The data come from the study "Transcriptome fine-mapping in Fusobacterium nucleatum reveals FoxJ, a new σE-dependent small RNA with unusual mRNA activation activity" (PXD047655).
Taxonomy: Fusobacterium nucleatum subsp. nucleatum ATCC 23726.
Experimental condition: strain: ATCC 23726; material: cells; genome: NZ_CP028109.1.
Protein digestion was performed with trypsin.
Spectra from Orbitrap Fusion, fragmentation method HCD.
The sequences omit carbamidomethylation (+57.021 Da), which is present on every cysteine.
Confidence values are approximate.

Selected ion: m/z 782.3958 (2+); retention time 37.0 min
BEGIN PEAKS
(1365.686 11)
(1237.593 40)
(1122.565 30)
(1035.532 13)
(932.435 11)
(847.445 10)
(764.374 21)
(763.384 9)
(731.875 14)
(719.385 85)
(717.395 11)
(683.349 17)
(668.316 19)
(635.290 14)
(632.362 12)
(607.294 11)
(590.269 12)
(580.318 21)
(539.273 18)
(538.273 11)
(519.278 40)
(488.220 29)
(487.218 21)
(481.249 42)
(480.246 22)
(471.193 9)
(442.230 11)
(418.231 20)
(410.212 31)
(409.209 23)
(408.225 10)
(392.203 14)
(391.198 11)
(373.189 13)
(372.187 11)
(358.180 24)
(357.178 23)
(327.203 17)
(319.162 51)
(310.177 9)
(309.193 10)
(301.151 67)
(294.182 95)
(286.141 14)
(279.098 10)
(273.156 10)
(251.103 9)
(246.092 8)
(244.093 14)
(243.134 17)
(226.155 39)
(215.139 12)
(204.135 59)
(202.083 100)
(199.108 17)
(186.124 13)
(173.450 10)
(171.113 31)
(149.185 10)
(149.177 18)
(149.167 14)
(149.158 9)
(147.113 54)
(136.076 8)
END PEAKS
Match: TPKN[Deamidated]SSTSQITVDGK
Conf.: 99%
Chemical formula: C64H110N18O27
Monoisotopic mass: 1562.7788 Da
Share of listed intensity explained: 38%
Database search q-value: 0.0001
Protein match: Autotransporter domain-containing protein (HMPREF0397_1414, D5RDX9)
Protein's organism: Fusobacterium nucleatum
Order taken from the database: S6-T7, S8-Q9
Annotation:
BEGIN PEAKS
(1365.686 11) y13
(1237.593 40) y12
(1122.565 30) y11
(1035.532 13) y10
(932.435 11) b9
(847.445 10) y8
(764.374 21) none
(763.384 9) none
(731.875 14) y14(2+)
(719.385 85) none
(717.395 11) none
(683.349 17) y13(2+)
(668.316 19) none
(635.290 14) none
(632.362 12) y6
(607.294 11) none
(590.269 12) none
(580.318 21) none
(539.273 18) none
(538.273 11) none
(519.278 40) y5
(488.220 29) none
(487.218 21) none
(481.249 42) none
(480.246 22) none
(471.193 9) none
(442.230 11) b4
(418.231 20) y4
(410.212 31) none
(409.209 23) none
(408.225 10) none
(392.203 14) none
(391.198 11) none
(373.189 13) none
(372.187 11) none
(358.180 24) none
(357.178 23) none
(327.203 17) b3
(319.162 51) y3
(310.177 9) b3-NH3
(309.193 10) b3-H2O
(301.151 67) y3-H2O
(294.182 95) none
(286.141 14) none
(279.098 10) none
(273.156 10) none
(251.103 9) none
(246.092 8) none
(244.093 14) none
(243.134 17) none
(226.155 39) none
(215.139 12) none
(204.135 59) y2
(202.083 100) none
(199.108 17) b2
(186.124 13) y2-H2O
(173.450 10) none
(171.113 31) a2
(149.185 10) none
(149.177 18) none
(149.167 14) none
(149.158 9) none
(147.113 54) y1
(136.076 8) none
END PEAKS